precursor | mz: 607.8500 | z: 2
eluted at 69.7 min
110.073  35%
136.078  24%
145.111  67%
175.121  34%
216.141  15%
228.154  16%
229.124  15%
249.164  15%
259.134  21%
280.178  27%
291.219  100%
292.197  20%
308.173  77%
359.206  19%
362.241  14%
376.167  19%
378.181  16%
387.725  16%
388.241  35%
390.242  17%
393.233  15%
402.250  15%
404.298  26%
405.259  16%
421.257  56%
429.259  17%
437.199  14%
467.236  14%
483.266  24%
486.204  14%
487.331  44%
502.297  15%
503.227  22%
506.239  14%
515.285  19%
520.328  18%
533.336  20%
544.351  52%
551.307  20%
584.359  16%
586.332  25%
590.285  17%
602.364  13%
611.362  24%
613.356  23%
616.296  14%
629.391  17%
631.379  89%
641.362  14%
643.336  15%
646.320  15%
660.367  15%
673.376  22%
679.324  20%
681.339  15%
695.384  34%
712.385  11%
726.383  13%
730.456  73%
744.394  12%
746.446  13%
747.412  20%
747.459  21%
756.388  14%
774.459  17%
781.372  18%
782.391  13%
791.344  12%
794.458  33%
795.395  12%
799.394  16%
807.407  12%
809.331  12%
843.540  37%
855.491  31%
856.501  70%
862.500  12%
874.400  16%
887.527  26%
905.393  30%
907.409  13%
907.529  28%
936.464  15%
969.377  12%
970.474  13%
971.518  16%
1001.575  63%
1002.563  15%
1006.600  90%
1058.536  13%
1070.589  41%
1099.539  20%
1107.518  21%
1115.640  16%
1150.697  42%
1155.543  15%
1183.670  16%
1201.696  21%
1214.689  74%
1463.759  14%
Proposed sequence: (+144.10)-YIVSGM(+15.99)LK(+144.10) (0.99)
PTMs: an iTRAQ 4-plex tag on the N-terminus, oxidation on M6 and an iTRAQ 4-plex tag on K8
Elemental formula: C50[13C]6H95N11[15N]2O14S
Mass error: -10.7 ppm
Backbone bonds with an ion: 5 of 7
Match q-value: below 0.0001
Organism: Acidithiobacillus ferrooxidans
Precursor neutral mass: 1213.685 Da
Residues whose order the peaks leave open: S4-M6
Matched peaks:
* 291.219 = y1
* 404.298 = y2
* 695.384 = y5
* 794.458 = y6
* 907.529 = y7
* 308.173 = b1
* 421.257 = b2
* 520.328 = b3
* 730.456 = y6-CH4SO
* 843.540 = y7-CH4SO
* 747.412 = b6-CH4SO
* 280.178 = a1
* 136.078 = imm(Y)

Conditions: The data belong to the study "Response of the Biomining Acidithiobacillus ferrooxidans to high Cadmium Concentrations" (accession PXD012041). This sample is of Acidithiobacillus ferrooxidans ATCC 53993 origin. The study asks how the biomining acidophile Acidithiobacillus ferrooxidans ATCC 53993 copes with high cadmium concentrations. Cells grown without cadmium, cells adapted to 100 mM CdSO4 and cells given a 60 min shock in 75 mM CdSO4 were compared by iTRAQ 4-plex quantitative proteomics. The three labelled samples were pooled into one mix, which was injected three times as technical replicates. Conditions of this sample: strain: ATCC 53993; material: cells; itraq mix: control (114), adapted to 100 mM CdSO4 (115), 60 min shock in 75 mM CdSO4 (116). Digestion enzyme: trypsin. Spectrometer: TripleTOF 5600.